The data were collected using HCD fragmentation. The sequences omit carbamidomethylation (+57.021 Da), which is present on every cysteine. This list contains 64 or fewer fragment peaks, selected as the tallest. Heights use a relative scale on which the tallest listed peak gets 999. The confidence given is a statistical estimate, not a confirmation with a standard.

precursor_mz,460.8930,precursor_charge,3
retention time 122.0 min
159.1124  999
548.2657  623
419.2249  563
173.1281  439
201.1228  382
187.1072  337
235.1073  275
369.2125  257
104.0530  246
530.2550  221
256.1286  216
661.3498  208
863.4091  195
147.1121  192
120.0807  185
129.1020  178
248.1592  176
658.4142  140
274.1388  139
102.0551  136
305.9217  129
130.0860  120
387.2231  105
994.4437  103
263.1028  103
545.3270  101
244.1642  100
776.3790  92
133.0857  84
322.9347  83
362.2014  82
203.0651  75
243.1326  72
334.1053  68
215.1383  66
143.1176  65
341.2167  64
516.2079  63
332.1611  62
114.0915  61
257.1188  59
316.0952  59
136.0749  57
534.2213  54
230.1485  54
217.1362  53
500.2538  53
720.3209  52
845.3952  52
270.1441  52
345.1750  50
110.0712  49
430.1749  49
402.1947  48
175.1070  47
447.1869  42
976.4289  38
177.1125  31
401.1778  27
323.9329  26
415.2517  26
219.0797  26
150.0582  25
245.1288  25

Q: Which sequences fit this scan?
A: SVSLMSDLEGNTK (near certain, 99%)

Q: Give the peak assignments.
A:
102.0551 Imm-E
104.0530 Imm-M
129.1020 y1-H2O+
130.0860 y1-NH3+
147.1121 y1+
159.1124 a2+
173.1281 int(SL-CO)
187.1072 b2+
201.1228 int(SL)
203.0651 int(SD)
215.1383 int(LE-CO)
217.1362 int(LM-CO)
219.0797 int(MS)
230.1485 y2-H2O+
243.1326 int(LE)
245.1288 int(LM)
248.1592 y2+
256.1286 b3-H2O+
274.1388 b3+
316.0952 int(MSD-H2O)
332.1611 int(SLM)
334.1053 int(MSD)
345.1750 y3-NH3+
362.2014 y3+
369.2125 b4-H2O+
387.2231 b4+
402.1947 y4-NH3+
419.2249 y4+
447.1869 int(LMSD)
500.2538 b5-H2O+
530.2550 y5-H2O+
548.2657 y5+
661.3498 y6+
720.3209 b7+
776.3790 y7+
845.3952 y8-H2O+
863.4091 y8+
976.4289 y9-H2O+
994.4437 y9+

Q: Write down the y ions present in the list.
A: y1, y2, y3, y4, y5, y6, y7, y8 and y9.